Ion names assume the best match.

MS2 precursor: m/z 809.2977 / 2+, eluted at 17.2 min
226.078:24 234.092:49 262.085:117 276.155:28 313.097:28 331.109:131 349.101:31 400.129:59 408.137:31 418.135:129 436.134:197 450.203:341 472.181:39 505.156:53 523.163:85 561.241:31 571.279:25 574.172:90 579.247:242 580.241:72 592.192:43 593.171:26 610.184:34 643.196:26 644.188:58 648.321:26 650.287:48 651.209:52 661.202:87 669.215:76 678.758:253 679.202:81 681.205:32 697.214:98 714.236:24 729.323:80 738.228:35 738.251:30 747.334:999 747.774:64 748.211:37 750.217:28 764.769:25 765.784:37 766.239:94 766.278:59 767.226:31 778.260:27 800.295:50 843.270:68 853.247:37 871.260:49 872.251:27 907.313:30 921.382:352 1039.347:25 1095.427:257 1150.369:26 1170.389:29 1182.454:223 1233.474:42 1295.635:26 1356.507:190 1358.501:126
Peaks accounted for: 276.155 y2; 450.203 y3; 579.247 y4; 650.287 y5; 747.334 y6; 921.382 y7; 1095.427 y8; 1182.454 y9; 1356.507 y10; 678.758 y10²⁺; 765.784 y11²⁺; 262.085 b2; 436.134 b3; 523.163 b4; 697.214 b5; 871.260 b6; 1039.347 b8; 561.241 y4-H2O; 729.323 y6-H2O; 505.156 b4-H2O; 679.202 b5-H2O; 853.247 b6-H2O; 1150.369 b9-H2O; 234.092 a2; 408.137 a3; 669.215 a5; 800.295 prec-H2O²⁺; 349.101 internal C[+71.0371]C[+71.0371]
Top candidate: SC[+71.0371]C[+71.0371]SC[+71.0371]C[+71.0371]PAEC[+71.0371]EK (0.99)
Monoisotopic mass: 1616.5761 Da
Share of listed intensity explained: 70%
Protein match: Metallothionein-3 (MT3, P25713)
Location: 33-44
Precursor neutral mass: 1616.581 Da
Order not shown by the fragments: E11-K12

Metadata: The sample derives from Homo sapiens. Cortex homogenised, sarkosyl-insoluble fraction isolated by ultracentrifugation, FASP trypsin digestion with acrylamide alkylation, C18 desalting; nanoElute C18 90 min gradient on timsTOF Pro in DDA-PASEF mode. Enzymatic digestion was performed using trypsin. What were the spectra measured on? timsTOF Pro.